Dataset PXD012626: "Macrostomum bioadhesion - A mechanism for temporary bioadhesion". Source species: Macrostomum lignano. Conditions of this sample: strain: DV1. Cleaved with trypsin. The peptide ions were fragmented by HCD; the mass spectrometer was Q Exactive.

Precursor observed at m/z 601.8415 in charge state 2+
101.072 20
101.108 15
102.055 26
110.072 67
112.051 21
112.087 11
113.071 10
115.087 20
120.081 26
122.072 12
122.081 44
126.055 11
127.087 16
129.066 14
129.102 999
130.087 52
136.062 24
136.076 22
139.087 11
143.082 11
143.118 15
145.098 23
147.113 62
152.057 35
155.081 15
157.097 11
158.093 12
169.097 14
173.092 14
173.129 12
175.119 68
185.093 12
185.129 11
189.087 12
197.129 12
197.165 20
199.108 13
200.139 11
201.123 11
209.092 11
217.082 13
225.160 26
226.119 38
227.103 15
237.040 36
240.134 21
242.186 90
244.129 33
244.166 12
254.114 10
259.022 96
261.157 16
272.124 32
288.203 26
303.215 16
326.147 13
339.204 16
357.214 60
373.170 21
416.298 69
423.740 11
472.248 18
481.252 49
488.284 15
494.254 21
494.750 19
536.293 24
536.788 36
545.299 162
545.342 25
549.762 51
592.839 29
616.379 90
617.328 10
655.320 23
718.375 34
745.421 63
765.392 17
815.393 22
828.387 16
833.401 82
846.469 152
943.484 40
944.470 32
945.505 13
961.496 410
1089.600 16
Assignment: LKDTEAELRK, probability 0.99
Elemental formula: C51H91N15O18
Precursor error: +1.5 ppm
Explained intensity: 66%
Bonds covered: 9 of 9
Organism: Macrostomum lignano
Order taken from the database: none
Annotated peaks: 147.11 (y1), 303.22 (y2), 416.30 (y3), 545.34 (y4), 616.38 (y5), 745.42 (y6), 846.47 (y7), 423.74 (y7^2), 961.50 (y8), 481.25 (y8^2), 1089.60 (y9), 545.30 (y9^2), 242.19 (b2), 357.21 (b3), 129.10 (y1-H2O), 130.09 (y1-NH3), 943.48 (y8-H2O), 944.47 (y8-NH3), 472.25 (y8-H2O^2), 536.29 (y9-H2O^2), 536.79 (y9-NH3^2), 225.16 (b2-NH3), 339.20 (b3-H2O), 592.84 (parent-H2O^2), 101.11 (Imm-K), 102.06 (Imm-E), 112.09 (Imm-R-NH3)